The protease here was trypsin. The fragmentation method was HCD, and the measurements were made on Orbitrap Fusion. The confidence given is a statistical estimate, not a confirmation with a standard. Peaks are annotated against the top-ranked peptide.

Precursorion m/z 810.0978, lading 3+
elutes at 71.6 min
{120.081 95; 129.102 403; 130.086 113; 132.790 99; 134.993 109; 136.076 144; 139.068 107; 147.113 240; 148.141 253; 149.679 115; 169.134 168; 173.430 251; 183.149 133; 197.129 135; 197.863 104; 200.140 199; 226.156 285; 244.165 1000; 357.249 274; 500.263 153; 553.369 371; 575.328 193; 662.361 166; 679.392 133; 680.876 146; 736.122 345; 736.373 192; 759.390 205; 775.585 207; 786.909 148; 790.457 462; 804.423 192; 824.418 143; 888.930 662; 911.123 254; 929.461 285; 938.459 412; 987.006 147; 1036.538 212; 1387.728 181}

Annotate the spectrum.
immonium F: 120.081
y1-H2O+: 129.102
y1-NH3+: 130.086
y1+: 147.113
VP-CO internal: 169.134
VP internal: 197.129
y2-H2O+: 226.156
y2+: 244.165
y3+: 357.249
y5+: 553.369
b5+: 575.328
b6+: 662.361
b7+: 790.457
precursor-NH3+++: 804.423
b14++: 824.418
b15++: 888.930
b16-H2O++: 929.461
b16++: 938.459
b17++: 987.006
b18++: 1036.538
b12+: 1387.728

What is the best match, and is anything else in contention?
TRFVASKPLEEEEMEVPVLPK
Assignment confidence: 0.99
Not ruled out: none close